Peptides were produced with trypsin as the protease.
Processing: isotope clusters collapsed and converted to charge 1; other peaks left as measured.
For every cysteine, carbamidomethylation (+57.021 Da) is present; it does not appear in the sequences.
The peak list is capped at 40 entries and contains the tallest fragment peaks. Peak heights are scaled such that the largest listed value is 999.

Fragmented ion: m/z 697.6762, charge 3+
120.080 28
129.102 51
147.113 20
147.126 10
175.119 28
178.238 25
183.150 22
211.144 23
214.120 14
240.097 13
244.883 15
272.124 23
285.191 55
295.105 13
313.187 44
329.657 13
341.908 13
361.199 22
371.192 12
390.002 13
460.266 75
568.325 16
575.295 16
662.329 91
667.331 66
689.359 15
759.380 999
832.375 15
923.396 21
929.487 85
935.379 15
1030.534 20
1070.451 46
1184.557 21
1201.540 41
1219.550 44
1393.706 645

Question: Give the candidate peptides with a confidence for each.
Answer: GVGVFGTDAQETGIPSDVWR
Est. probability: 99%
Other contenders: n/a

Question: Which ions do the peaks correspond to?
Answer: 175.119 -> y1; 361.199 -> y2; 460.266 -> y3; 575.295 -> y4; 662.329 -> y5; 759.380 -> y6; 929.487 -> y8; 1030.534 -> y9; 214.120 -> b3; 313.187 -> b4; 1219.550 -> b13; 371.192 -> y6-H2O 2+; 1201.540 -> b13-H2O; 129.102 -> a2; 285.191 -> a4; 183.150 -> int IP-CO; 211.144 -> int IP; 120.080 -> immonium F

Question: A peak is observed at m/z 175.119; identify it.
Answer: m/z: 175.119 | Ion: y1 | Description: the last residue (R), charge 1+